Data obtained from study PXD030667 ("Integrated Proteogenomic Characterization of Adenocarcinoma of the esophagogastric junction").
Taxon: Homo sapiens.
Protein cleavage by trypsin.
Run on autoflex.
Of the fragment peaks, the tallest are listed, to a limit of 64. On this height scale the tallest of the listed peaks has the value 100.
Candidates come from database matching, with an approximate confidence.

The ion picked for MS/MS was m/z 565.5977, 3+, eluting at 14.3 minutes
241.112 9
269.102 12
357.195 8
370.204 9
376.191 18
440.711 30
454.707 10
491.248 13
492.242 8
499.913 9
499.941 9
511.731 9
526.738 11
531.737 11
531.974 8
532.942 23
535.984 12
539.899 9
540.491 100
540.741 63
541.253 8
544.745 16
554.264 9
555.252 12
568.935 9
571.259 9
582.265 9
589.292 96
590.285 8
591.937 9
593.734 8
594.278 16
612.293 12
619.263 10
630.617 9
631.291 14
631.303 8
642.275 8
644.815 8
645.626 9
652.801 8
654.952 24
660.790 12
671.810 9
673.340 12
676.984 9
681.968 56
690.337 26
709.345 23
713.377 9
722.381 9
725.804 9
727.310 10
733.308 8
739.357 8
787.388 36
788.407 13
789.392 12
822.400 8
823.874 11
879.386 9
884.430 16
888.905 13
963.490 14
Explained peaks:
492.242: y4
589.292: y5
690.337: y6
787.388: y7
884.430: y8
491.248: y9^2+
671.810: y12^2+
454.707: b8^2+
652.801: b12^2+
963.490: y9-18
713.377: b7-98
357.195: b7-98^2+
544.745: b10-18^2+
532.942: precursor-98^3+
Assignment: KHSPS(+79.97)PPPPTPTESR
Match probability: 70%
Next best: KHS(+79.97)PSPPPPTPTESR 30%
Localization is not certain.
Source protein: SWI/SNF complex subunit SMARCC1 (SMARCC1, Q92922)